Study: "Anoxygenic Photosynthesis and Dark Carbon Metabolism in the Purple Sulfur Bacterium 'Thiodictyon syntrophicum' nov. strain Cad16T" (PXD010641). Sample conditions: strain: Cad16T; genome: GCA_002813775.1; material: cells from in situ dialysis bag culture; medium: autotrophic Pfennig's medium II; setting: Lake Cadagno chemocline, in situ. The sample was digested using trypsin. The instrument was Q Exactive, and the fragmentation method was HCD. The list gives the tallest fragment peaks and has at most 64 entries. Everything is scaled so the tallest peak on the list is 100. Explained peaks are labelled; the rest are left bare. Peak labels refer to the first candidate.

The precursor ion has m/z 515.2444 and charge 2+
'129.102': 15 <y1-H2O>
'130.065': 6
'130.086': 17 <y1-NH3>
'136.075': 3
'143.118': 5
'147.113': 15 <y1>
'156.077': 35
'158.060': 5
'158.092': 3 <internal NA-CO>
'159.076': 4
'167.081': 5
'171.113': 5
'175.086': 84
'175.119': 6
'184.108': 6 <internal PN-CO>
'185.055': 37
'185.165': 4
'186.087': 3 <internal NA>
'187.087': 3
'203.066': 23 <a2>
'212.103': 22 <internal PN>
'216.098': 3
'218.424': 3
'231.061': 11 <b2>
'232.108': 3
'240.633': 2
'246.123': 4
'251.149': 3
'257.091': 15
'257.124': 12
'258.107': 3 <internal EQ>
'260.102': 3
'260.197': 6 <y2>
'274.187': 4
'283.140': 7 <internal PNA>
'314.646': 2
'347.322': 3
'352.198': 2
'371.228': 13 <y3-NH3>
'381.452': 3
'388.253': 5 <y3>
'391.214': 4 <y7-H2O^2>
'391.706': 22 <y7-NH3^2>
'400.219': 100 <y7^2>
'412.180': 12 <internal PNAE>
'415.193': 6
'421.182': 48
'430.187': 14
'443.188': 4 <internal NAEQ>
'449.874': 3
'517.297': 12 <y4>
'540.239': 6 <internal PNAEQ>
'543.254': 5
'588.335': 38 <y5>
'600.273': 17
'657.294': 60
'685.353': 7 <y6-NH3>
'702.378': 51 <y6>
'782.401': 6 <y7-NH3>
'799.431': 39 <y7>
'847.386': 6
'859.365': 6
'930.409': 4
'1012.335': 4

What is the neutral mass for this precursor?
That works out to 1028.474 Da: (m/z − 1.00728) × 2.

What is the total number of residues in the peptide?
9 amino acid residues.

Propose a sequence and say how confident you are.
- DDPNAEQLK [99%]